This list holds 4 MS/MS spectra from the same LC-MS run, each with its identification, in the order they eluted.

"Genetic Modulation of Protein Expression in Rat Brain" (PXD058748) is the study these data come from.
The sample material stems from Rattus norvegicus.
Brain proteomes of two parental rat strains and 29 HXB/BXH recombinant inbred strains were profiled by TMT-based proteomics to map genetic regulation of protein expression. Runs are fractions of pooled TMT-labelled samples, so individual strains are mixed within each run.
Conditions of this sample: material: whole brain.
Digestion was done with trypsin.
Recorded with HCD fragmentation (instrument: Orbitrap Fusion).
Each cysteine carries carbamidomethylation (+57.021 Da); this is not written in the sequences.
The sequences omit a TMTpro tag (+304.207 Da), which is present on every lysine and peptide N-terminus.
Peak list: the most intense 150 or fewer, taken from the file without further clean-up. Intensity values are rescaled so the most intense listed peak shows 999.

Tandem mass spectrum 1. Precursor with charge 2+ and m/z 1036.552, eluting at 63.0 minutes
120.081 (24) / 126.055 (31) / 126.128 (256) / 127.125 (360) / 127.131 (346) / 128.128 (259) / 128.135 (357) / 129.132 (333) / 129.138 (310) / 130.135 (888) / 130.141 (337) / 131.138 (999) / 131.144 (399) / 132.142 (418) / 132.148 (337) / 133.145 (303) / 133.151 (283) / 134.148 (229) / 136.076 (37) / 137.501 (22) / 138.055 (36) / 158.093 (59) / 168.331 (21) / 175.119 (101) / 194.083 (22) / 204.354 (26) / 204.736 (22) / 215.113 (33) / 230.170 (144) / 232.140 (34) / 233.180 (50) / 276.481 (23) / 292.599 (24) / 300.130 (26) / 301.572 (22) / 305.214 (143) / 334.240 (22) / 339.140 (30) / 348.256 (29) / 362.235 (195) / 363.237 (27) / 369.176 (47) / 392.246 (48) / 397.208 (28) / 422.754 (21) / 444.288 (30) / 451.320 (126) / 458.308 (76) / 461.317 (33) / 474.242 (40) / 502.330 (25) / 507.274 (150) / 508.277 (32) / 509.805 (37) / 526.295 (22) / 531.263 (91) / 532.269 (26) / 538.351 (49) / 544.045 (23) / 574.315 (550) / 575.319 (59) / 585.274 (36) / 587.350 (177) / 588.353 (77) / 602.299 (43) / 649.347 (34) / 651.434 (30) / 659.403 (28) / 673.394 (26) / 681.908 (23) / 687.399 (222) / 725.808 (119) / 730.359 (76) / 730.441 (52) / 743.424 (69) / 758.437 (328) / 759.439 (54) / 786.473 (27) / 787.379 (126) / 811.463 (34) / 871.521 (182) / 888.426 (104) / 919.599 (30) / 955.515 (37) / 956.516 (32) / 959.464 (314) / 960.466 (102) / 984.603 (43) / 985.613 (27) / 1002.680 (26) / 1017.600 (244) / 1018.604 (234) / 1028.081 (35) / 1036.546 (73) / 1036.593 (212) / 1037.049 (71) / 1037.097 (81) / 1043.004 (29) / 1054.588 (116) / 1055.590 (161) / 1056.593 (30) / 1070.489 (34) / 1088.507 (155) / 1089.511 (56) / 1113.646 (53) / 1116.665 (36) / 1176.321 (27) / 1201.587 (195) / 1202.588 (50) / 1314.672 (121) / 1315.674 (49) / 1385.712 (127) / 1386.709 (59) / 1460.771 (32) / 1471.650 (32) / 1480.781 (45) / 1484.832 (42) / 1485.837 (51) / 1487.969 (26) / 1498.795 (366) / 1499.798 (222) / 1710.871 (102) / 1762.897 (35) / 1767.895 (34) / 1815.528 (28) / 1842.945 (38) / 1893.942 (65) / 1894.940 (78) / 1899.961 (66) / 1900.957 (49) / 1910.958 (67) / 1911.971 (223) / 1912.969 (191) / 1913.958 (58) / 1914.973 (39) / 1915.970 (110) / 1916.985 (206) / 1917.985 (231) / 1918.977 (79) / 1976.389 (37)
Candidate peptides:
* GPDLALLEATGGAAGGGGAGR (confidence 99%)
Elemental formula: C81[13C]7H147N25[15N]2O30
Calculated mass: 2071.0983 Da
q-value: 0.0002
Stretches of unproven order: P2-D3, G12-A13, G16-A19
Fragment assignments: 126.128 -> reporter ion; 127.125 -> reporter ion; 127.131 -> reporter ion; 128.128 -> reporter ion; 128.135 -> reporter ion; 129.132 -> reporter ion; 129.138 -> reporter ion; 130.135 -> reporter ion; 130.141 -> reporter ion; 131.138 -> reporter ion; 131.144 -> reporter ion; 132.142 -> reporter ion; 132.148 -> reporter ion; 133.145 -> reporter ion; 133.151 -> reporter ion; 134.148 -> reporter ion; 158.093 -> y_1-17; 175.119 -> y_1; 215.113 -> y_2-17; 232.140 -> y_2; 305.214 -> tag ion; 334.240 -> a_1; 362.235 -> b_1; 363.237 -> b_1 isotope; 397.208 -> int(PDLA); 474.242 -> y_6; 531.263 -> y_7; 532.269 -> y_7 isotope; 574.315 -> b_3; 575.319 -> b_3 isotope; 585.274 -> y_8-17; 602.299 -> y_8; 659.403 -> a_4; 687.399 -> b_4; 730.359 -> y_10; 730.441 -> a_5; 758.437 -> b_5; 759.439 -> b_5 isotope; 787.379 -> y_11; 871.521 -> b_6; 888.426 -> y_12; 959.464 -> y_13; 960.466 -> y_13 isotope; 984.603 -> b_7; 985.613 -> b_7 isotope; 1070.489 -> y_14-18; 1088.507 -> y_14; 1089.511 -> y_14 isotope; 1113.646 -> b_8; 1201.587 -> y_15; 1202.588 -> y_15 isotope; 1314.672 -> y_16; 1315.674 -> y_16 isotope; 1385.712 -> y_17; 1386.709 -> y_17 isotope; 1480.781 -> y_18-18; 1498.795 -> y_18; 1499.798 -> y_18 isotope; 1710.871 -> y_20

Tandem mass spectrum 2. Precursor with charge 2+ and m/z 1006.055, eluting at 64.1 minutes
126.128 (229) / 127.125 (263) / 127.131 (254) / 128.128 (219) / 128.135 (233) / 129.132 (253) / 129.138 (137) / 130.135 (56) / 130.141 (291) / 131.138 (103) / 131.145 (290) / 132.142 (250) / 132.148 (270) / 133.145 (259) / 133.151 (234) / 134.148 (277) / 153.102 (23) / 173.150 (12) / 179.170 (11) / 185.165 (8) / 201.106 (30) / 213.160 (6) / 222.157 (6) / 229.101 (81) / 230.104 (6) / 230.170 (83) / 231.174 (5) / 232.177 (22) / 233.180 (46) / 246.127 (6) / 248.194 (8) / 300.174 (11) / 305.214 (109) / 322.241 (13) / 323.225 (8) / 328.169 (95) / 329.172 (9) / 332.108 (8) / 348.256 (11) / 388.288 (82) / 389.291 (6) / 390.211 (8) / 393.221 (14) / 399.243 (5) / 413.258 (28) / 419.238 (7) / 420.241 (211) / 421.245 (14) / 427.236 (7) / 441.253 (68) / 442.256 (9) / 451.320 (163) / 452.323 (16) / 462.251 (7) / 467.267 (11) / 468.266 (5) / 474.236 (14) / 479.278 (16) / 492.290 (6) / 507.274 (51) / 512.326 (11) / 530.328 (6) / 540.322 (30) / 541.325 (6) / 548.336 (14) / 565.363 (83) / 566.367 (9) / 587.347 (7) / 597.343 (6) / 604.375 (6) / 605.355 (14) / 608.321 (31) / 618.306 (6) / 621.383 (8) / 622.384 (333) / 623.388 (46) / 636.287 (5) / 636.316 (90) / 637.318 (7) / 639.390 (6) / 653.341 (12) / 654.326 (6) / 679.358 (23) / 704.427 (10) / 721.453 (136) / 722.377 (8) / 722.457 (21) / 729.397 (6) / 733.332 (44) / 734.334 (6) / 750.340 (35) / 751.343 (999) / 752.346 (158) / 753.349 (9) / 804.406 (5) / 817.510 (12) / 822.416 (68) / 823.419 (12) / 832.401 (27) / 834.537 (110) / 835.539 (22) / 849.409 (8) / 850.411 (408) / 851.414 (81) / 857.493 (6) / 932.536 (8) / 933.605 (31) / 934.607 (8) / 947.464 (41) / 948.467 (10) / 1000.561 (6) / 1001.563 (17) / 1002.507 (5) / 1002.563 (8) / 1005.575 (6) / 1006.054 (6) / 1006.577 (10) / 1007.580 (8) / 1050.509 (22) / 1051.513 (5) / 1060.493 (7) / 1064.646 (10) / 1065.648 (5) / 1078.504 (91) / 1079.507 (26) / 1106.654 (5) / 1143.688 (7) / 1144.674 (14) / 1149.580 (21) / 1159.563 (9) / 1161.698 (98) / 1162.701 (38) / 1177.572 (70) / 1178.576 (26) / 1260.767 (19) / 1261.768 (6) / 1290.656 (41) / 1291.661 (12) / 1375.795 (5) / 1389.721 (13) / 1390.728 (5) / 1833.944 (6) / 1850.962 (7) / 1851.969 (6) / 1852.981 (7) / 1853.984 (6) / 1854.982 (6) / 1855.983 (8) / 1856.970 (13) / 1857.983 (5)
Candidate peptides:
* DSEDVPMVLVGNK (confidence 99%)
Elemental formula: C75[13C]14H149N17[15N]4O28S
Calculated mass: 2010.0953 Da
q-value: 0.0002
Stretches of unproven order: none
Fragment assignments: 126.128 -> reporter ion; 127.125 -> reporter ion; 127.131 -> reporter ion; 128.128 -> reporter ion; 128.135 -> reporter ion; 129.132 -> reporter ion; 129.138 -> reporter ion; 130.135 -> reporter ion; 130.141 -> reporter ion; 131.138 -> reporter ion; 131.145 -> reporter ion; 132.142 -> reporter ion; 132.148 -> reporter ion; 133.145 -> reporter ion; 133.151 -> reporter ion; 134.148 -> reporter ion; 185.165 -> int(VL-28); 201.106 -> int(PM-28); 213.160 -> int(VL); 229.101 -> int(PM); 230.104 -> int(PM) isotope; 305.214 -> tag ion; 328.169 -> int(VPM); 329.172 -> int(VPM) isotope; 332.108 -> int(SED); 420.241 -> b_1; 421.245 -> b_1 isotope; 427.236 -> int(VPMV); 441.253 -> int(PMVL); 442.256 -> int(PMVL) isotope; 451.320 -> y_1; 452.323 -> y_1 isotope; 479.278 -> a_2; 507.274 -> b_2; 540.322 -> int(PMVLV); 541.325 -> int(PMVLV) isotope; 548.336 -> y_2-17; 565.363 -> y_2; 566.367 -> y_2 isotope; 597.343 -> int(PMVLVG); 604.375 -> y_3-18; 605.355 -> y_3-17; 608.321 -> a_3; 618.306 -> b_3-18; 622.384 -> y_3; 623.388 -> y_3 isotope; 636.316 -> b_3; 637.318 -> b_3 isotope; 704.427 -> y_4-17; 721.453 -> y_4; 722.457 -> y_4 isotope; 733.332 -> b_4-18; 734.334 -> b_4-18 isotope; 751.343 -> b_4; 752.346 -> b_4 isotope; 753.349 -> b_4 2nd isotope; 817.510 -> y_5-17; 822.416 -> a_5; 823.419 -> a_5 isotope; 832.401 -> b_5-18; 834.537 -> y_5; 835.539 -> y_5 isotope; 850.411 -> b_5; 851.414 -> b_5 isotope; 933.605 -> y_6; 934.607 -> y_6 isotope; 947.464 -> b_6; 948.467 -> b_6 isotope; 1006.054 -> precursor(2+); 1050.509 -> a_7; 1051.513 -> a_7 isotope; 1060.493 -> b_7-18; 1064.646 -> y_7; 1065.648 -> y_7 isotope; 1078.504 -> b_7; 1079.507 -> b_7 isotope; 1144.674 -> y_8-17; 1149.580 -> a_8; 1159.563 -> b_8-18; 1161.698 -> y_8; 1162.701 -> y_8 isotope; 1177.572 -> b_8; 1178.576 -> b_8 isotope; 1260.767 -> y_9; 1261.768 -> y_9 isotope; 1290.656 -> b_9; 1291.661 -> b_9 isotope; 1375.795 -> y_10; 1389.721 -> b_10; 1390.728 -> b_10 isotope

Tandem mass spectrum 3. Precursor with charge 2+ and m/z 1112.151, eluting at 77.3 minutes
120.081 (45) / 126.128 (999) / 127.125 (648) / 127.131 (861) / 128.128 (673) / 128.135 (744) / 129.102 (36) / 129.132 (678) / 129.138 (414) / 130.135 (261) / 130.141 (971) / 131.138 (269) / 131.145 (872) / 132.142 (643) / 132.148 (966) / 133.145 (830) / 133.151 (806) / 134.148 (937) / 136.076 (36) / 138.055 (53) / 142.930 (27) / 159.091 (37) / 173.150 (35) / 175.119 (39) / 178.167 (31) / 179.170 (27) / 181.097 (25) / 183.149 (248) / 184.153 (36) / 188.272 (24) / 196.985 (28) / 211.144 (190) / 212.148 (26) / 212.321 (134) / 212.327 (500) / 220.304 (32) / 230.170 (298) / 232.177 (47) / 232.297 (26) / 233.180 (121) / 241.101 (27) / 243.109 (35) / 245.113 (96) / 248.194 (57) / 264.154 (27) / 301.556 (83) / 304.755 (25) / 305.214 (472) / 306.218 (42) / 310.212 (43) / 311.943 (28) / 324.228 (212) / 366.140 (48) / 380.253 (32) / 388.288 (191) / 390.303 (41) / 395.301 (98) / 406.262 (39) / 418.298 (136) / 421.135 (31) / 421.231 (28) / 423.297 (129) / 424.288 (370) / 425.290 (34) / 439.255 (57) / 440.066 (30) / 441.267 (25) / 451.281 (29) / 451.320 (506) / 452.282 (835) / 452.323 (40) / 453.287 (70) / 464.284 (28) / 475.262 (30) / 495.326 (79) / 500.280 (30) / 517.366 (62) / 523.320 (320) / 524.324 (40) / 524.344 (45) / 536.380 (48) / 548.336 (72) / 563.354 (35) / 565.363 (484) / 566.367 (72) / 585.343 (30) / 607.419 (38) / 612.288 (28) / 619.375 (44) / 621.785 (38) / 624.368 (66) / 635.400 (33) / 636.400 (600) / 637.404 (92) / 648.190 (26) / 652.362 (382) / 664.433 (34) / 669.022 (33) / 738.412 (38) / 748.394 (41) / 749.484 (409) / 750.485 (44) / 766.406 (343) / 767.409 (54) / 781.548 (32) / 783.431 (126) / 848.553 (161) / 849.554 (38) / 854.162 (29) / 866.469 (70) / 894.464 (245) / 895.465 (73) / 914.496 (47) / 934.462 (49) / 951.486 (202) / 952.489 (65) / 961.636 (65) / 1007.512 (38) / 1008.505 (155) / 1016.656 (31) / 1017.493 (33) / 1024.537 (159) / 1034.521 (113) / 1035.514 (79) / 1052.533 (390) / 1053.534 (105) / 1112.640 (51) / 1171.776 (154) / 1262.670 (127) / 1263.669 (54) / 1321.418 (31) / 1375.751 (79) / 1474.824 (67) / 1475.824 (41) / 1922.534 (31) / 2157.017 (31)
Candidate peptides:
* FAENQGTPLLVIANK (confidence 99%)
Elemental formula: C89[13C]14H169N21[15N]4O28
Calculated mass: 2222.2920 Da
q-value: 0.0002
Stretches of unproven order: P8-L9
Fragment assignments: 120.081 -> immonium F; 126.128 -> reporter ion; 127.125 -> reporter ion; 127.131 -> reporter ion; 128.128 -> reporter ion; 128.135 -> reporter ion; 129.132 -> reporter ion; 129.138 -> reporter ion; 130.135 -> reporter ion; 130.141 -> reporter ion; 131.138 -> reporter ion; 131.145 -> reporter ion; 132.142 -> reporter ion; 132.148 -> reporter ion; 133.145 -> reporter ion; 133.151 -> reporter ion; 134.148 -> reporter ion; 183.149 -> int(PL-28); 184.153 -> int(PL-28) isotope; 211.144 -> int(PL); 212.148 -> int(PL) isotope; 243.109 -> int(NQ); 305.214 -> tag ion; 306.218 -> tag ion isotope; 324.228 -> int(PLL); 423.297 -> int(PLLV); 424.288 -> a_1; 425.290 -> a_1 isotope; 451.320 -> y_1; 452.282 -> b_1; 452.323 -> y_1 isotope; 453.287 -> b_1 isotope; 495.326 -> a_2; 523.320 -> b_2; 524.324 -> b_2 isotope; 536.380 -> int(PLLVI); 548.336 -> y_2-17; 565.363 -> y_2; 566.367 -> y_2 isotope; 607.419 -> int(PLLVIA); 619.375 -> y_3-17; 624.368 -> a_3; 636.400 -> y_3; 637.404 -> y_3 isotope; 652.362 -> b_3; 738.412 -> a_4; 748.394 -> b_4-18; 749.484 -> y_4; 750.485 -> y_4 isotope; 766.406 -> b_4; 767.409 -> b_4 isotope; 848.553 -> y_5; 849.554 -> y_5 isotope; 866.469 -> a_5; 894.464 -> b_5; 895.465 -> b_5 isotope; 934.462 -> b_6-17; 951.486 -> b_6; 952.489 -> b_6 isotope; 961.636 -> y_6; 1024.537 -> a_7; 1034.521 -> b_7-18; 1052.533 -> b_7; 1053.534 -> b_7 isotope; 1171.776 -> y_8; 1262.670 -> b_9; 1263.669 -> b_9 isotope; 1375.751 -> b_10; 1474.824 -> b_11; 1475.824 -> b_11 isotope

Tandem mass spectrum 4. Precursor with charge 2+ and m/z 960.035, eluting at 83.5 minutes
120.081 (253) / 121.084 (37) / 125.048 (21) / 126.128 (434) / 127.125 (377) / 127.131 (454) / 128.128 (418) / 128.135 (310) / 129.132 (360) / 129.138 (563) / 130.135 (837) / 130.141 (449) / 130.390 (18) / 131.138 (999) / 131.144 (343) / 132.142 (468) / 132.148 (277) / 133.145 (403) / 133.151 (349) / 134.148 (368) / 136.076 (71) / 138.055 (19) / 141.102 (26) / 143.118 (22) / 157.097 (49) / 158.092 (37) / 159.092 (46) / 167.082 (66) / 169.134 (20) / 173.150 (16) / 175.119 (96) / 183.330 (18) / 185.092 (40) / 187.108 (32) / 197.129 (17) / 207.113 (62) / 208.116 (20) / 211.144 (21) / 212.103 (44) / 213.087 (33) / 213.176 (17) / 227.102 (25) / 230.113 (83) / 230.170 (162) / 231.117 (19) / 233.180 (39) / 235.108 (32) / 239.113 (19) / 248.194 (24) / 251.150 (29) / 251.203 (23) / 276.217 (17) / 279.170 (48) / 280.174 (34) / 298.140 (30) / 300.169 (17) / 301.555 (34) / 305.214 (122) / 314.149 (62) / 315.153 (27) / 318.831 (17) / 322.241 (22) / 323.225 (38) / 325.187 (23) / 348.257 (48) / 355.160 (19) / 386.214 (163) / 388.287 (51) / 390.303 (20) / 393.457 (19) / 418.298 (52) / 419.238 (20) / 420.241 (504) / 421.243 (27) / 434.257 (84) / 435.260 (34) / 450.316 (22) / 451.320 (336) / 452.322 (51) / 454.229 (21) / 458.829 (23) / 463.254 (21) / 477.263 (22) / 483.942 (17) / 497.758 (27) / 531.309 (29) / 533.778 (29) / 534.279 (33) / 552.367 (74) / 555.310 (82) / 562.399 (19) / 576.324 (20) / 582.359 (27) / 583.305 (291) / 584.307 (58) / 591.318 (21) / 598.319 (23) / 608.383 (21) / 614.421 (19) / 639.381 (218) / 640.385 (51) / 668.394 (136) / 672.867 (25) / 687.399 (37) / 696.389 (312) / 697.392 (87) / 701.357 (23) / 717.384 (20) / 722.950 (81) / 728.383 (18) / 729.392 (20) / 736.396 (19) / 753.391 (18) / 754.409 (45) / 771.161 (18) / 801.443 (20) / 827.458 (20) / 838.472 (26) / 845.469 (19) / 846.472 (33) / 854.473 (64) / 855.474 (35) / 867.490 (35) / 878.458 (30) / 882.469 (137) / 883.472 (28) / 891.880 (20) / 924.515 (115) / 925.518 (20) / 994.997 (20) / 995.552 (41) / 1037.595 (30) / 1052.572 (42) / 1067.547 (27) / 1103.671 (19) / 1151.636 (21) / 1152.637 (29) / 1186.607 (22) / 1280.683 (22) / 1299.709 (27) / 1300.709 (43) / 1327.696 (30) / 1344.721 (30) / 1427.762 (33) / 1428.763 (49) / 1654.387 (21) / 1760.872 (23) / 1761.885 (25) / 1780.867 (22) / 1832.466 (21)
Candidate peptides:
* DYLWLGLDGMK (confidence 99%)
Elemental formula: C77[13C]14H141N15[15N]4O23S
Calculated mass: 1918.0520 Da
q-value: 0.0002
Stretches of unproven order: none
Fragment assignments: 126.128 -> reporter ion; 127.125 -> reporter ion; 127.131 -> reporter ion; 128.128 -> reporter ion; 128.135 -> reporter ion; 129.132 -> reporter ion; 129.138 -> reporter ion; 130.135 -> reporter ion; 130.141 -> reporter ion; 131.138 -> reporter ion; 131.144 -> reporter ion; 132.142 -> reporter ion; 132.148 -> reporter ion; 133.145 -> reporter ion; 133.151 -> reporter ion; 134.148 -> reporter ion; 136.076 -> immonium Y; 159.092 -> immonium W; 300.169 -> int(LW); 305.214 -> tag ion; 420.241 -> b_1; 421.243 -> b_1 isotope; 451.320 -> y_1; 452.322 -> y_1 isotope; 555.310 -> a_2; 582.359 -> y_2; 583.305 -> b_2; 584.307 -> b_2 isotope; 639.381 -> y_3; 640.385 -> y_3 isotope; 668.394 -> a_3; 696.389 -> b_3; 697.392 -> b_3 isotope; 736.396 -> y_4-18; 754.409 -> y_4; 854.473 -> a_4; 855.474 -> a_4 isotope; 867.490 -> y_5; 882.469 -> b_4; 883.472 -> b_4 isotope; 924.515 -> y_6; 925.518 -> y_6 isotope; 995.552 -> b_5; 1037.595 -> y_7; 1052.572 -> b_6; 1280.683 -> b_8